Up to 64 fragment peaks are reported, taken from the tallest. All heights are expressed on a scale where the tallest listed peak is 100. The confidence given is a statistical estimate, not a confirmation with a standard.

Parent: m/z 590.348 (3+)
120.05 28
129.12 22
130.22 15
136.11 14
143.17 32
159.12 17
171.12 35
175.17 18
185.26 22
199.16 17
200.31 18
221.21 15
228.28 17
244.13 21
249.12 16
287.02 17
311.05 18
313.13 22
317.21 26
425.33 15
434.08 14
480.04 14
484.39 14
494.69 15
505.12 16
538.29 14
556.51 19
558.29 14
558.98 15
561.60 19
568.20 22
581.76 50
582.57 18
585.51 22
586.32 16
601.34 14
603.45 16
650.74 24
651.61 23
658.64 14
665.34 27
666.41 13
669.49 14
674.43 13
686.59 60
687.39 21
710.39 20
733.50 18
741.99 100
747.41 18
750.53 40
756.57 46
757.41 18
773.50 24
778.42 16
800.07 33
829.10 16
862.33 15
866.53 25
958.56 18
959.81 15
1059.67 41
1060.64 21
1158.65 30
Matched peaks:
317.21 → y3
159.12 → y3 2+
674.43 → y6
773.50 → y7
958.56 → y8
480.04 → y8 2+
1059.67 → y9
686.59 → y12 2+
750.53 → y13 2+
800.07 → y14 2+
171.12 → b2
710.39 → b7
129.12 → y1-H2O
143.17 → a2
1060.64 → y9 isotope
Proposed peptide: GLVQALQTK(+57.02)VTQQGLK, fairly confident
PTMs: carbamidomethylation on K9
Elemental formula: C77H137N23O24
Species: Homo sapiens
Measured neutral mass: 1768.022 Da

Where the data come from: The origin of the sample is Homo sapiens. Protein cleavage by trypsin. Setup: Orbitrap Fusion, HCD. Fragment m/z values are accurate only to about 0.5.